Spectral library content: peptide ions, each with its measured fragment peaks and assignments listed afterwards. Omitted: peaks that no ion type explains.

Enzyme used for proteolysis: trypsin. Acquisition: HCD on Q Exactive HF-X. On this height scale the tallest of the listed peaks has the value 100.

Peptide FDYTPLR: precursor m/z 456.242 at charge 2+
120.083(100%) imm. F
136.078(27%) imm. Y
175.121(16%) y1+
235.111(27%) a2+
237.126(5%) int YT-CO
263.106(21%) b2+
265.122(4%) int YT
368.234(12%) y3-NH3+
385.261(36%) y3+
469.285(2%) y4-NH3+
486.310(23%) y4+
631.363(7%) y5-H2O+
649.375(61%) y5+
746.392(4%) y6-H2O+
764.403(37%) y6+
Probability: 0.99

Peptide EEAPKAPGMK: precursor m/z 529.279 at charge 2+
129.104(63%) y1-H2O+
130.088(26%) y1-NH3+
147.115(36%) y1+
231.100(30%) a2+
241.085(22%) b2-H2O+
259.096(35%) b2+
364.714(48%) y7++
400.238(26%) y8++
432.233(46%) y4+
503.268(22%) y5+
520.274(100%) p-H2O++
582.317(16%) int PKAPGM
728.426(57%) y7+
799.460(28%) y8+
Probability: 0.99

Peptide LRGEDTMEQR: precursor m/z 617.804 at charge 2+
102.056(4%) imm. E
104.055(3%) imm. M
112.088(6%) imm. R-NH3
158.095(7%) y1-NH3+
175.121(34%) y1+
253.169(31%) b2-NH3+
270.196(14%) b2+
286.153(12%) y2-NH3+
303.181(100%) y2+
456.267(12%) b4+
552.748(12%) y9-NH3++
561.259(6%) y9++
563.267(4%) y4+
571.291(70%) b5+
608.799(19%) p-H2O++
609.293(31%) p-NH3++
664.317(63%) y5+
672.338(10%) b6+
775.386(4%) a7+
779.340(11%) y6+
803.384(20%) b7+
904.432(16%) a8+
932.427(74%) b8+
965.413(41%) y8+
1032.489(5%) a9+
1060.477(16%) b9+
Probability: 0.99